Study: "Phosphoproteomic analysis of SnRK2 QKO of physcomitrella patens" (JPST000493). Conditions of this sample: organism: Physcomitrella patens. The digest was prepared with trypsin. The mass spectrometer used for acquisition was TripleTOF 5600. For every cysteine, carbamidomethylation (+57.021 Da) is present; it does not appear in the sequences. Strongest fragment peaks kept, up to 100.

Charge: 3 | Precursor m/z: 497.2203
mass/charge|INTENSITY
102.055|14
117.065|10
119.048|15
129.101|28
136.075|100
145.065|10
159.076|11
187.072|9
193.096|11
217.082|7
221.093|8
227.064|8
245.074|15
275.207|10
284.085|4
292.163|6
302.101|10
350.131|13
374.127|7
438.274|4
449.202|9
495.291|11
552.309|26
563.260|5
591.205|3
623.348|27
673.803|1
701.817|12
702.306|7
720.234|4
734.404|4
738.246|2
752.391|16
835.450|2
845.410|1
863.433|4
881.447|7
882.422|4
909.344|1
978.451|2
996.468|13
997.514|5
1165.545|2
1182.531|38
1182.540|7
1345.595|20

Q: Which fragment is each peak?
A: 275.207 [y2], 438.274 [y3], 495.291 [y4], 552.309 [y5], 623.348 [y6], 752.391 [y7], 881.447 [y8], 996.468 [y9], 563.260 [y10 2+], 1182.531 [y11], 1345.595 [y12], 449.202 [y12 3+], 701.817 [y13 2+], 738.246 [b7], 129.101 [y1-H2O], 863.433 [y8-H2O], 978.451 [y9-H2O], 591.205 [b6-H2O], 720.234 [b7-H2O], 117.065 [a2], 159.076 [GE-CO internal], 187.072 [GE internal], 221.093 [GY internal], 302.101 [GED internal], 102.055 [imm E], 136.075 [imm Y]

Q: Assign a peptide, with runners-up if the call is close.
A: SGYGEDEEAGGYKK
Estimated confidence: high, 99%